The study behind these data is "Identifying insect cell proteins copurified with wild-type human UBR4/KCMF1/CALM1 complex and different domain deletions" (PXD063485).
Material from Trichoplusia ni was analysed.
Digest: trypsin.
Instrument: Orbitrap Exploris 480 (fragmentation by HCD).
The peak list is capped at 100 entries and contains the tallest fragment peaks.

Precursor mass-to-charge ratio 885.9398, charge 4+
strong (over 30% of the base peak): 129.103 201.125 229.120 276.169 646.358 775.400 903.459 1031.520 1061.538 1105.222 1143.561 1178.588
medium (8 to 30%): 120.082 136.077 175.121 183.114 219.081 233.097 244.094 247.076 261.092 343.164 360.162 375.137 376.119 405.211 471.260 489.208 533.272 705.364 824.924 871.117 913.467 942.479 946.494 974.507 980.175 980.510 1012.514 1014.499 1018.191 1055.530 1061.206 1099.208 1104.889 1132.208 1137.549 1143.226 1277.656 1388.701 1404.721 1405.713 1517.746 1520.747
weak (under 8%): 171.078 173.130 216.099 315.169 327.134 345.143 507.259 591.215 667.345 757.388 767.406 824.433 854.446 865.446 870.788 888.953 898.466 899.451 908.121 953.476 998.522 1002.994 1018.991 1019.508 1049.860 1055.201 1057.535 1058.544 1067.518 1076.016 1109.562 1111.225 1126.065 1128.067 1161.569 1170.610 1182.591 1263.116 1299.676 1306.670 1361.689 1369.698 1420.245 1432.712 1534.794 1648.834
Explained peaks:
y(1): 175.121
y(2): 276.169
y(3): 405.211
y(4): 533.272
y(5): 646.358
y(6): 775.400
y(7): 903.459
y(8): 1031.520
y(9): 1178.588
y(10): 1277.656
y(11): 1405.713
y(12): 1520.747
y(13): 1648.834
y(13)^2: 824.924
y(14)^2: 898.466
y(16)^2: 998.522
y(21)^3: 870.788
y(22)^2: 1369.698
y(22)^3: 913.467
y(23)^3: 946.494
y(24)^3: 980.175
y(25)^3: 1018.191
y(26)^3: 1061.206
y(27)^3: 1104.889
y(28)^3: 1143.226
b(2): 229.120
b(3): 360.162
b(4): 489.208
y(5)-NH3^2: 315.169
y(6)-H2O: 757.388
y(8)-NH3: 1014.499
y(8)-H2O^2: 507.259
y(9)-NH3: 1161.569
y(11)-NH3: 1388.701
a(2): 201.125
internal NT: 216.099
internal DM-CO: 219.081
internal ME-CO: 233.097
internal EN: 244.094
internal DM: 247.076
internal ME: 261.092
internal ENT-H2O: 327.134
internal DQV: 343.164
internal ENT: 345.143
internal MEN: 375.137
internal DME: 376.119
internal KDQV: 471.260
immonium F: 120.082
y(21)^3 iso1: 871.117
y(24)^3 iso1: 980.510
y(26)^3 iso1: 1061.538
y(27)^3 iso1: 1105.222
y(28)^3 iso1: 1143.561
Candidate peptides: {"IDMENTVQSLREELSFKDQVFQQELQETR": "very high"}
Modified residues: none
Formula: C151H242N42O54S
Theoretical neutral mass: 3539.7202 Da
Precursor error: +2.8 ppm
Intensity explained: 75%
Bond coverage: 23 of 28
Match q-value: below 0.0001
Species: Trichoplusia ni
Measured neutral mass: 3539.730 Da